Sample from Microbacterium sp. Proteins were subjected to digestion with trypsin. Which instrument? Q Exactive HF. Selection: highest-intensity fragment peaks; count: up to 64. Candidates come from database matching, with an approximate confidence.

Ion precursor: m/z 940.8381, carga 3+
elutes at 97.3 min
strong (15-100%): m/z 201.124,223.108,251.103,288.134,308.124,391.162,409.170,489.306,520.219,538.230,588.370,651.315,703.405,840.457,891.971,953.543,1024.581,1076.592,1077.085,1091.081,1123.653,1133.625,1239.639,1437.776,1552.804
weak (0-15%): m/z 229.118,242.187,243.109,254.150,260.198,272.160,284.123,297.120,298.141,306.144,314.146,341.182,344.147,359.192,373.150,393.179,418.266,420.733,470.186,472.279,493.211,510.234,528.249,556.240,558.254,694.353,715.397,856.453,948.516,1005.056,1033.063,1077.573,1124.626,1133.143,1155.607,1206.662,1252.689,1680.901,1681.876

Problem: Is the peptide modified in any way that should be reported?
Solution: No modifications to list.

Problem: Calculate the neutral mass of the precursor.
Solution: M = (m/z − 1.00728) × 3 = 2819.492 Da.

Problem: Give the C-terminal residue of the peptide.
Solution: Lysine, symbol K.

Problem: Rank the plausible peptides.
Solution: {"SYGTFLSGTLIKDGQEVALHDVASAIK": "fairly confident, 90%"}

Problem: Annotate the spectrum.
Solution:
260.198	y2 +IK
418.266	y4 +SA
489.306	y5 +A
588.370	y6 +V
703.405	y7 +D
840.457	y8 +H
420.733	y8++
953.543	y9 +L
1024.581	y10 +A
1123.653	y11 +V
1252.689	y12 +E
1437.776	y14 +GQ
1552.804	y15 +D
1680.901	y16 +K
1033.063	y20++
1076.592	y21++ +S
1133.143	y22++ +L
1206.662	y23++ +F
251.103	b2 +SY
308.124	b3 +G
409.170	b4 +T
556.240	b5 +F
242.187	y2-H2O
201.124	y4-NH3++
472.279	y5-NH3
1124.626	y22-NH3++
391.162	b4-H2O
538.230	b5-H2O
651.315	b6-H2O
223.108	a2
528.249	a5
229.118	internal EV
254.150	internal GTL-H2O
272.160	internal GTL
288.134	internal GTF-H2O
306.144	internal GTF
359.192	internal LSGT
1077.085	y21++ isotope

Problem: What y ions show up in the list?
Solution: y2, y4, y5, y6, y7, y8, y9, y10, y11, y12, y14, y15, y16, y20, y21, y22 and y23.